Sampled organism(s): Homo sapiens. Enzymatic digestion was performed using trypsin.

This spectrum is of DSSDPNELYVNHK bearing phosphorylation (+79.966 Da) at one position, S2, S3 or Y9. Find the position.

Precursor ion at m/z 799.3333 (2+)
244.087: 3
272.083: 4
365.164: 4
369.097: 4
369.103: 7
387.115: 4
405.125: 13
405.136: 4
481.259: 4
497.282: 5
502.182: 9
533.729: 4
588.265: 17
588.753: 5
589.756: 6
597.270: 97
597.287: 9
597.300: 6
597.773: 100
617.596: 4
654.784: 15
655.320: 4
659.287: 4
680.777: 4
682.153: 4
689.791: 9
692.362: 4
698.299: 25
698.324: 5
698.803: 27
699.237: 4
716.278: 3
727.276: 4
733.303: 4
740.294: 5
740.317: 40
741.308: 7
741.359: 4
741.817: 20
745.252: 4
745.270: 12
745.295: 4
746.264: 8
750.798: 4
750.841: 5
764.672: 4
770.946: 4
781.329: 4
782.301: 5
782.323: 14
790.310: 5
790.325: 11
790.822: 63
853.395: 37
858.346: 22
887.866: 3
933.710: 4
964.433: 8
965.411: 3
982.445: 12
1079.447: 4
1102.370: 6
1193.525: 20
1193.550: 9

Evidence: y9^2 at 597.270, y5 at 740.317 and y6 at 853.395. Fits Y9. Does not fit S3. Fits Y9, not S2: y9^2 at 597.270, y5 at 740.317 and y6 at 853.395. The modification is on Y9: DSSDPNELY(+79.97)VNHK.

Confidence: almost certain, 99%
Peak annotations: b4-18 (387.115) | b4 (405.125) | y4 (497.282) | b5 (502.182) | y9-18^2 (588.265) | y9-17^2 (588.753) | y9^2 (597.270) | y9^2 13C (597.773) | y10^2 (654.784) | y11-17^2 (689.791) | y11^2 (698.299) | y11^2 13C (698.803) | y12-17^2 (733.303) | y5 (740.317) | y12^2 (741.817) | precursor-18^2 (790.325) | precursor-17^2 (790.822) | y6 (853.395) | b8 (858.346) | y7-18 (964.433) | y7-17 (965.411) | y7 (982.445) | y8-17 (1079.447) | y9 (1193.525)